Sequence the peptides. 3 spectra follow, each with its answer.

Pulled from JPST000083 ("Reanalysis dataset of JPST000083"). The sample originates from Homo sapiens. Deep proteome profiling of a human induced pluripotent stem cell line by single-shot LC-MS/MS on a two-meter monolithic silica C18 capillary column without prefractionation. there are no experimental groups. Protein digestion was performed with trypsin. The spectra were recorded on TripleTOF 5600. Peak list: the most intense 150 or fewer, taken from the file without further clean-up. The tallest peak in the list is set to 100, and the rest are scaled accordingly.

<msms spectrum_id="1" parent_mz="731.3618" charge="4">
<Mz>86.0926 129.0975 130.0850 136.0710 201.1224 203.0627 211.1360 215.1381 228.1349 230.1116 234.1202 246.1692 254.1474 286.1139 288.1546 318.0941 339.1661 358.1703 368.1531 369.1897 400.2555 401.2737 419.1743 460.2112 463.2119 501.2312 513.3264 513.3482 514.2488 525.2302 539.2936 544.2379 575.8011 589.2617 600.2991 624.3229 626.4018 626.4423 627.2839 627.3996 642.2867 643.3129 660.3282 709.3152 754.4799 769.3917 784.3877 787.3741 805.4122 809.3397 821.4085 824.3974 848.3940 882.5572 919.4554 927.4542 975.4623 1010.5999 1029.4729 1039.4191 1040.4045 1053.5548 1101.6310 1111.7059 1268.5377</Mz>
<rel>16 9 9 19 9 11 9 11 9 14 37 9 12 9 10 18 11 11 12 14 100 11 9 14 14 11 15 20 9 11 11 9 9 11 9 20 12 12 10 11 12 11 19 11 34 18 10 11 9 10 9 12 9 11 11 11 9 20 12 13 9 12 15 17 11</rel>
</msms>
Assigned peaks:
400.2555,y_4
513.3482,y_5 +L
626.4423,y_6 +L
754.4799,y_7 +Q
882.5572,y_8 +Q
1010.5999,y_9 +Q
460.2112,b_5
660.3282,b_7 +TV
1268.5377,b_13
130.0850,y_1-NH3
318.0941,internal-SDD
Candidate: SSVGETVYGGSDELSDDITQQQLLPGVK (highly likely, 90%)

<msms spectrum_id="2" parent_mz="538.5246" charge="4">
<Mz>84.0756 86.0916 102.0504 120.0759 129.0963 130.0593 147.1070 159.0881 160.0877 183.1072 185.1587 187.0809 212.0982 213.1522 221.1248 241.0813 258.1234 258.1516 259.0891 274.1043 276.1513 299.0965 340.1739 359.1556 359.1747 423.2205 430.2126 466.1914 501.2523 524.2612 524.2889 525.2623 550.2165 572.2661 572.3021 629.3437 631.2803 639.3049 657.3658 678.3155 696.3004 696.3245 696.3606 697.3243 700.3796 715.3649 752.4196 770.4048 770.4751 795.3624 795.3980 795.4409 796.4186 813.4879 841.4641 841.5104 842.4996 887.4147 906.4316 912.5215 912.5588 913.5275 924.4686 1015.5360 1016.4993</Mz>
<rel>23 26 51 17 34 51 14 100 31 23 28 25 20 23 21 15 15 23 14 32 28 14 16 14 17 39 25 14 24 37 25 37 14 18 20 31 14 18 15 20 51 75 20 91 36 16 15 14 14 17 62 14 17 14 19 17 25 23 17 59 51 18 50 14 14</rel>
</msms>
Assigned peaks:
276.1513,y_2 +EK
423.2205,y_3 +F
524.2612,y_4 +T
639.3049,y_5 +D
696.3245,y_6 +G
795.3980,y_7 +V
912.5215,b_9
678.3155,y_6-H2O
906.4316,y_8-H2O
159.0881,imm. W
913.5275,b_9 isotope
Candidate: VLKPNFAAAWEEVGDTFEK (highly likely, 90%)

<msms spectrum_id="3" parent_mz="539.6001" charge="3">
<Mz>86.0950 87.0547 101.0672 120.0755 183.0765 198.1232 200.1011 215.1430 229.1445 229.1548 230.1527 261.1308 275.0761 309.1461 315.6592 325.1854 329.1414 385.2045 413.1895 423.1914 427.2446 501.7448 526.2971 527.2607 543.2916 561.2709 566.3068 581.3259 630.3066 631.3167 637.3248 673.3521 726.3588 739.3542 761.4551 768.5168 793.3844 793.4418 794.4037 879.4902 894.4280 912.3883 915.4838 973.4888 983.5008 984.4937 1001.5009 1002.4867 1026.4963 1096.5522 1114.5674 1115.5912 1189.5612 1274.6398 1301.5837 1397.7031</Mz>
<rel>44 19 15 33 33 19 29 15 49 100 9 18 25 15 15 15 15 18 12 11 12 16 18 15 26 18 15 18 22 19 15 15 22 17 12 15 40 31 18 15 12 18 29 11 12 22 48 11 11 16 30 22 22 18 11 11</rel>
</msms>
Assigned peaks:
229.1548,y_2 +PL
200.1011,b_2 +AQ
329.1414,b_3 +E
726.3588,b_6 +FIH
1001.5009,b_8 +QF
1114.5674,b_9 +L
325.1854,y_3-H2O
183.0765,b_2-NH3
1096.5522,b_9-H2O
973.4888,a_8
527.2607,internal-EFIH
86.0950,imm. L/I
87.0547,imm. N
Candidate: AQEFIHQFLC[+57.0215]NPL (almost certain, 99%)